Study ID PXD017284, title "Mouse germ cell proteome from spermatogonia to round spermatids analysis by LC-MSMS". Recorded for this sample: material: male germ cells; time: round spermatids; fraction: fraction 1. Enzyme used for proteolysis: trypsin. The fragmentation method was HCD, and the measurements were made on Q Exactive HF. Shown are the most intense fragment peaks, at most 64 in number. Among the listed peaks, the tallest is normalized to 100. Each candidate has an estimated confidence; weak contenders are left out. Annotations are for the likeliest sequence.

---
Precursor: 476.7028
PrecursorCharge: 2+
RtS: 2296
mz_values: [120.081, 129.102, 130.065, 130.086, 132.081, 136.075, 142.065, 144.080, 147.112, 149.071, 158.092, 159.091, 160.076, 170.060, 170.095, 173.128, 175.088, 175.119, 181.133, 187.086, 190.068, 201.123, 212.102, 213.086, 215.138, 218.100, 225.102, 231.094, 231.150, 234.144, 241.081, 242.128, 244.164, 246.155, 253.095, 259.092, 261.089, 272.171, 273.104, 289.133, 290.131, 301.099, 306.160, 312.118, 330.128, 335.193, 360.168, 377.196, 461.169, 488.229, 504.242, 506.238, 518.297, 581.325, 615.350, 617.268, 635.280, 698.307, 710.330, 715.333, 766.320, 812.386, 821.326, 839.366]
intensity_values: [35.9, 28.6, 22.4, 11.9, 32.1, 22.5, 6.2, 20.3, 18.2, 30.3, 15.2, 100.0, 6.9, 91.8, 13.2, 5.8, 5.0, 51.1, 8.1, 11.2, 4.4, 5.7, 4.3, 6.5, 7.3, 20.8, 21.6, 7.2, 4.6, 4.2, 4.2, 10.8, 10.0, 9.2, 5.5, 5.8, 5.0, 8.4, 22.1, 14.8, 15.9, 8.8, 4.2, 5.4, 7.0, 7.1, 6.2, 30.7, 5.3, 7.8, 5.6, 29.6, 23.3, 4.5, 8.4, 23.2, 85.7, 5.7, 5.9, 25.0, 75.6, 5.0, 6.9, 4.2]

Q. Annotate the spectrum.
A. 158.092: y1-NH3 | 159.091: W immonium | 175.119: y1 | 241.081: int EE-H2O | 259.092: int EE | 261.089: int ME | 289.133: y2-NH3 | 290.131: a2 | 306.160: y2 | 312.118: int EEA-H2O | 330.128: int EEA | 360.168: y3-NH3 | 377.196: y3 | 461.169: int MEEA | 488.229: y4-H2O | 506.238: y4 | 617.268: y5-H2O | 635.280: y5 | 766.320: y6

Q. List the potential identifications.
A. WMEEAMR (high, 99%)

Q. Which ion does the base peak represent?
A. mz=159.091; ion=W immonium; description=the immonium ion of tryptophan